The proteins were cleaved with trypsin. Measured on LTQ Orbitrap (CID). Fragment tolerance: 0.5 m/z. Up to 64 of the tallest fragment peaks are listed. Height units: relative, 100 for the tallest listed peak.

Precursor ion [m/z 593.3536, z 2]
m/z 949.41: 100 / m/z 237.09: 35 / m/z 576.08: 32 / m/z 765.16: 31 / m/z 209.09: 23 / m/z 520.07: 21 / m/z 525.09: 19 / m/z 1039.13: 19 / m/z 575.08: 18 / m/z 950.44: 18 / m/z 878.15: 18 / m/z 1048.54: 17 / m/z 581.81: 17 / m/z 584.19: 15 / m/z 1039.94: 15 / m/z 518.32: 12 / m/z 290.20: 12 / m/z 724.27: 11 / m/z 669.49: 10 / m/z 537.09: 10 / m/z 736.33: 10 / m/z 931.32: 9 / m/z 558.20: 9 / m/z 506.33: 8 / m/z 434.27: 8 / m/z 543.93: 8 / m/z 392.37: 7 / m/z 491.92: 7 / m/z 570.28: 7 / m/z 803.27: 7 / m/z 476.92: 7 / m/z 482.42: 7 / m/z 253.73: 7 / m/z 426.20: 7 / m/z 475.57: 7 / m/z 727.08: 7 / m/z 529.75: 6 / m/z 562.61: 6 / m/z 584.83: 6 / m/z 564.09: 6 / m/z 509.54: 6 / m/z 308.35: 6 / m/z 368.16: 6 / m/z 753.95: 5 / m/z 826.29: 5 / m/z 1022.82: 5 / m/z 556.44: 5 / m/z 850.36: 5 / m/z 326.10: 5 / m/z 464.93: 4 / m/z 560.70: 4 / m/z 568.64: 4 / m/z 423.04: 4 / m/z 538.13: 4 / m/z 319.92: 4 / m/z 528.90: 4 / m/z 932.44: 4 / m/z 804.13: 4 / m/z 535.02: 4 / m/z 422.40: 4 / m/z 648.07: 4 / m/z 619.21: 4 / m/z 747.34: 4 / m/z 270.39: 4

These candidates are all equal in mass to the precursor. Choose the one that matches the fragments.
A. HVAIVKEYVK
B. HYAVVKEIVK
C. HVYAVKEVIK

A, HVAIVKEYVK.

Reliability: 0.99
Fragment annotation:
- y8, 949.41
- b2, 237.09
- y6, 765.16
- a2, 209.09
- b5 or y4-18, 520.07
- y9^2, 525.09
- y8 M+1, 950.44
- y7, 878.15
- y9, 1048.54
- precursor-18^2, 584.19
- y8-18, 931.32
- y6-18, 747.34